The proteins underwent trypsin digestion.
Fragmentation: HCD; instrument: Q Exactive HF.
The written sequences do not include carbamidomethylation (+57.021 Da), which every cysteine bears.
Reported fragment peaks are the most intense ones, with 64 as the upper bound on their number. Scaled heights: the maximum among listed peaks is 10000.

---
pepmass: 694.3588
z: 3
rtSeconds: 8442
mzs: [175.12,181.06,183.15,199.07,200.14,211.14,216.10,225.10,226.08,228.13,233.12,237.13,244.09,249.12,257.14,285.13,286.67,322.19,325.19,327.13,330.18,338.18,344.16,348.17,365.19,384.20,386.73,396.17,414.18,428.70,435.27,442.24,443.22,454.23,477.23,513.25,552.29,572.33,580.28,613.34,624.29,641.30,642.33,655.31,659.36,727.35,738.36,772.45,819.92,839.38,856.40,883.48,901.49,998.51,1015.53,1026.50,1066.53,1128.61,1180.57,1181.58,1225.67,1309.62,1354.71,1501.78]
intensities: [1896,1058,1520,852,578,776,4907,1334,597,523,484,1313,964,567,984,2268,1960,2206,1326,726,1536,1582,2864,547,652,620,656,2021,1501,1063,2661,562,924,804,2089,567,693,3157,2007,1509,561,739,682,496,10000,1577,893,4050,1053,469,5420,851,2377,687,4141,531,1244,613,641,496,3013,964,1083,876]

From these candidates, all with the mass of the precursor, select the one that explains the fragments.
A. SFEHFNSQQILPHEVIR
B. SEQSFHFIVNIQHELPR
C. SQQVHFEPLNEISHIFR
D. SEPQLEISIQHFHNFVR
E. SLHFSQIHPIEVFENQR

It's C: SQQVHFEPLNEISHIFR.

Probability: 99%
Labelled peaks:
- 175.12: y1
- 183.15: int. PL-CO
- 199.07: b2-NH3
- 200.14: int. QV-CO
- 211.14: int. PL
- 216.10: b2
- 225.10: int. SH
- 226.08: int. NE-H2O
- 228.13: int. QV
- 237.13: int. VH
- 244.09: int. NE
- 257.14: int. HF-CO
- 285.13: int. HF
- 286.67: y4 2+
- 322.19: y2
- 325.19: int. PLN
- 327.13: b3-NH3
- 330.18: y5 2+
- 338.18: int. ISH
- 344.16: b3
- 365.19: int. QVH
- 384.20: int. VHF
- 386.73: y6 2+
- 396.17: int. HFE-H2O
- 414.18: int. HFE
- 428.70: b7 2+
- 435.27: y3
- 442.24: y7-H2O 2+
- 443.22: b4
- 454.23: int. EPLN
- 477.23: b8 2+
- 513.25: int. VHFE
- 552.29: a5
- 572.33: y4
- 580.28: b5
- 613.34: y10 2+
- 642.33: y5-NH3
- 655.31: b11 2+
- 659.36: y5
- 727.35: b6
- 772.45: y6
- 819.92: y13 2+
- 856.40: b7
- 883.48: y7-H2O
- 901.49: y7
- 998.51: y8-NH3
- 1015.53: y8
- 1066.53: b9
- 1128.61: y9
- 1180.57: b10
- 1225.67: y10
- 1309.62: b11
- 1354.71: y11
- 1501.78: y12